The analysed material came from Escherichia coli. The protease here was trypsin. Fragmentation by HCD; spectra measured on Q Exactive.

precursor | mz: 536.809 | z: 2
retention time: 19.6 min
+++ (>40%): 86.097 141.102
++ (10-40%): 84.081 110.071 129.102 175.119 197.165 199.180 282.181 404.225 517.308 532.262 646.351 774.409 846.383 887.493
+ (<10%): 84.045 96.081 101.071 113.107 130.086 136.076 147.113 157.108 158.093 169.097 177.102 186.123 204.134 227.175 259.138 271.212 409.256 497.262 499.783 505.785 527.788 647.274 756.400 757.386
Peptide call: [+57.0215]-KLQELGATR (0.85) or K[+57.0215]LQELGATR (0.05)
Elemental formula: C45H81N15O15
Monoisotopic mass: 1071.6037 Da
Matched intensity: 50%
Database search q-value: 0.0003
Measured neutral mass: 1071.603 Da
Peaks accounted for, assuming the first:
86.097,immonium L/I
774.409,y7
84.081,immonium K-NH3
175.119,y1
887.493,y8
517.308,y5
646.351,y6
404.225,y4
282.181,b2-NH3
186.123,b1
757.386,y7-NH3
271.212,a2
158.093,y1-NH3
756.400,y7-H2O
84.045,immonium E-H2O
101.071,immonium Q
259.138,y2-NH3
409.256,b3-H2O
157.108,y1-H2O